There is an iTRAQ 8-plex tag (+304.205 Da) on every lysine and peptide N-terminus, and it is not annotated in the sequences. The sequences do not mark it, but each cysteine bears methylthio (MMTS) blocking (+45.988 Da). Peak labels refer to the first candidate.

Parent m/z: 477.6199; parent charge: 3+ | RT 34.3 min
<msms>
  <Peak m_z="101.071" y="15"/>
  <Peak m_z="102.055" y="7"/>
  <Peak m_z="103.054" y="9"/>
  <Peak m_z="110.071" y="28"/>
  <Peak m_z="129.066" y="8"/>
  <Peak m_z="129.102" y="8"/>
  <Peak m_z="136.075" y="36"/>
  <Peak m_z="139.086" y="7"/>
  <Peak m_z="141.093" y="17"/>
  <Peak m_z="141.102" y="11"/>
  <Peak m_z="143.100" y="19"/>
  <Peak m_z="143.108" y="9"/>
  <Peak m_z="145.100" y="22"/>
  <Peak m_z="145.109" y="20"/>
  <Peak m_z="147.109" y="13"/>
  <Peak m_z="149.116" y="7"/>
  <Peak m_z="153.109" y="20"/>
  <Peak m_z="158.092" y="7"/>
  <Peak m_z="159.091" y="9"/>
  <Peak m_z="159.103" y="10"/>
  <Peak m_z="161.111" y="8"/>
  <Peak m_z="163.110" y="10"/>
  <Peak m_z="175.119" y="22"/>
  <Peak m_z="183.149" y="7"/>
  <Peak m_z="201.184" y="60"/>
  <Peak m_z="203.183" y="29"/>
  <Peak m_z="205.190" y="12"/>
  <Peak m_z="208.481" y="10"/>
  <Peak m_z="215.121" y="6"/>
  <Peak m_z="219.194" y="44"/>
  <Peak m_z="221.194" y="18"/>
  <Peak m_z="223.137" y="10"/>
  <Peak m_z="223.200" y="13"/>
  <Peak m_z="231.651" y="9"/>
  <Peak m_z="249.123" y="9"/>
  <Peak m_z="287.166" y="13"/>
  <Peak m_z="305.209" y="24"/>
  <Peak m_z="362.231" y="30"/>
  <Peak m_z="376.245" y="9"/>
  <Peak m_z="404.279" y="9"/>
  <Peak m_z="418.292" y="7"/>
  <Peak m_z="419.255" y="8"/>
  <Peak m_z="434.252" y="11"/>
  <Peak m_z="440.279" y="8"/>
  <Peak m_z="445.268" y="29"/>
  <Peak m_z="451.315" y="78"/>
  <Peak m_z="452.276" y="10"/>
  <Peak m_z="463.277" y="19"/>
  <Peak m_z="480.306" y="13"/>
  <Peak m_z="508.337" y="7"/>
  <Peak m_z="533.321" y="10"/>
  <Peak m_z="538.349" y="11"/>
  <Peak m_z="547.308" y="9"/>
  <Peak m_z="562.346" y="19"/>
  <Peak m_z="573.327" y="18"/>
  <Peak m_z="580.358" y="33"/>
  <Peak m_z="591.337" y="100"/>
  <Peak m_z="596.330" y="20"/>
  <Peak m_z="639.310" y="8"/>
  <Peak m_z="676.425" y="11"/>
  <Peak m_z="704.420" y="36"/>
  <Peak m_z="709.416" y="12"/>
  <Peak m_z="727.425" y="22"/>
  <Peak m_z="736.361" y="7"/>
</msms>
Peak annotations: {"591.34": "b3+", "451.32": "y1+", "704.42": "b4+", "580.36": "y2+", "362.23": "b1+", "445.27": "b2-H2O+", "305.21": "cleaved tag", "727.43": "y3+", "463.28": "b2+", "562.35": "y2-H2O+", "573.33": "b3-H2O+", "101.07": "imm(Q)", "709.42": "y3-H2O+", "676.43": "a4+", "102.06": "imm(E)"}
Best candidate: GTQLFEK 0.99
Theoretical neutral mass: 1429.8390 Da; Error: -0.8 ppm; Intensity explained: 40%; Order not fixed by the main ion series: none

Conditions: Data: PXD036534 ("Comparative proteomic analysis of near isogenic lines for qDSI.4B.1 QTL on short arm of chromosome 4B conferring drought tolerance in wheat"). The origin of the sample is Triticum aestivum. Near-isogenic wheat lines differing at the drought tolerance QTL qDSI.4B.1 on chromosome 4BS (tolerant versus susceptible isolines) were grown under well-watered or drought stress conditions, and flag leaves were sampled 7 days after anthesis. Leaf proteomes were compared by iTRAQ 8-plex labelling to find proteins behind the tolerance, with three biological replicates. Sample details: strain: near-isogenic line pair qDSI.4B.1-8; material: flag leaf; time: 7 days after anthesis; fraction: 8. Cleaved with trypsin. The mass spectrometer was Q Exactive HF.